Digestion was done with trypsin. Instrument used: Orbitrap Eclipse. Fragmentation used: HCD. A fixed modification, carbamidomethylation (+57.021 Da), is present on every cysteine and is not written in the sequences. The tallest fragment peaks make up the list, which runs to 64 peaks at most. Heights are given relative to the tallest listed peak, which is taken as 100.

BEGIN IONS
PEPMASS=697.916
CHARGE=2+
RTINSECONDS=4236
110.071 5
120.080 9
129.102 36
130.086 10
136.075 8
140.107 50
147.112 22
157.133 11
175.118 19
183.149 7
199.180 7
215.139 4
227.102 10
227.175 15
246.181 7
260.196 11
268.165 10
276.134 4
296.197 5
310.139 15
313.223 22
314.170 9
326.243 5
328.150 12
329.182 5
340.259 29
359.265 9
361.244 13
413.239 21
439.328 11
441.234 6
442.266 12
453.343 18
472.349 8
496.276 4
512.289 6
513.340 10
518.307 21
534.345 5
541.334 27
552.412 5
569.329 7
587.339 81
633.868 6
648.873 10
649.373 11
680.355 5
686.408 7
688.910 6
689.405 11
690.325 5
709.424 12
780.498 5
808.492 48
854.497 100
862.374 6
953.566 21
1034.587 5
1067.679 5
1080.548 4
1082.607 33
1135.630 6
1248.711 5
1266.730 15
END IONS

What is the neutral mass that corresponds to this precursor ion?
1393.817 Da [(m/z − 1.00728) × 2].

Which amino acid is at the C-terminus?
Lysine, symbol K.

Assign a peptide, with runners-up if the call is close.
KK[Propionyl]EVPAVPETLK (90%)

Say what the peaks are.
y8 854.497, y5 587.339, b7 808.492, y1-H2O 129.102, y10 1082.607, b4 541.334, y1 147.112, b2 313.223, int K[Propionyl]EV 413.239, y9 953.566, y11 1266.730, int PET-H2O 310.139, y3 361.244, int PET 328.150, b3 442.266, b6 709.424, p-NH3++ 689.405, y2 260.196, int PE 227.102, y1-NH3 130.086, a4 513.340, int VPA 268.165, int K[Propionyl]E 314.170, y5-H2O 569.329, y6 686.408, b10 1135.630, p-H2O++ 688.910, y11++ 633.868, int PETL 441.234, b2-NH3 296.197, a7 780.498, b11 1248.711, b9 1034.587, int TL 215.139